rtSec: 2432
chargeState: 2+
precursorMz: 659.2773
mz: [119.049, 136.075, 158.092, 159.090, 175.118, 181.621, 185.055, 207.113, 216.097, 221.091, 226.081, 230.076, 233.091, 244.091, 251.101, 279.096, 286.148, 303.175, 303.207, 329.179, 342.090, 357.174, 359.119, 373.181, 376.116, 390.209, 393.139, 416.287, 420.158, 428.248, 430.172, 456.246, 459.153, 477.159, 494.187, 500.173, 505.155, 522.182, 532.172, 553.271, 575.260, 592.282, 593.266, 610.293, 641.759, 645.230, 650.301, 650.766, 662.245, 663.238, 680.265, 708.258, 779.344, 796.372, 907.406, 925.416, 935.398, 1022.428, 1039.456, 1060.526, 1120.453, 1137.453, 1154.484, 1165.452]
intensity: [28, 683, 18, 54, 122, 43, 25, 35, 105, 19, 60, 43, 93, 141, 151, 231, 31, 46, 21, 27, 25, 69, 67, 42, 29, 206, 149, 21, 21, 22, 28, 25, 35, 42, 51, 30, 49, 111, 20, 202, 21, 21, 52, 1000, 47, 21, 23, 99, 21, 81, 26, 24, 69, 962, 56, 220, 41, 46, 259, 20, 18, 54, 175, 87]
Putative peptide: YDNEWGYSQR, 0.99
Elemental formula: C58H76N16O20; Mass error: -1.6 ppm; Intensity explained: 86%; Backbone bonds with an ion: 9 of 9; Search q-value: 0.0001; Neutral mass: 1316.540 Da; Specificity: one end was not made by the enzyme; Residues whose order the peaks leave open: none
Fragment annotation: 136.075 [immonium Y], 158.092 [y1-NH3+], 159.090 [immonium W], 175.118 [y1+], 216.097 [int. SQ], 221.091 [int. GY], 226.081 [int. NE-H2O], 230.076 [int. DN], 244.091 [int. NE], 251.101 [a2+], 279.096 [b2+], 286.148 [y2-NH3+], 303.175 [y2+], 359.119 [int. DNE], 373.181 [y3-NH3+], 376.116 [b3-NH3+], 390.209 [y3+], 393.139 [b3+], 430.172 [int. NEW], 494.187 [a4+], 505.155 [b4-NH3+], 522.182 [b4+], 553.271 [y4+], 592.282 [y5-H2O+], 593.266 [y5-NH3+], 610.293 [y5+], 650.766 [p-NH3++], 680.265 [a5+], 708.258 [b5+], 779.344 [y6-NH3+], 796.372 [y6+], 907.406 [y7-H2O+], 925.416 [y7+], 1022.428 [y8-NH3+], 1039.456 [y8+], 1137.453 [y9-NH3+], 1154.484 [y9+]

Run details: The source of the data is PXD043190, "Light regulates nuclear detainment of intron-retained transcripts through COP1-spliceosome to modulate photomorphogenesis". Sample source (organism): Arabidopsis thaliana. Experimental condition: genotype: DCS3 overexpression (HA tag); treatment: immunoprecipitation bait DCS3 (HA tag). Protein cleavage by trypsin. Precursors were fragmented using HCD; instrument: Orbitrap Fusion.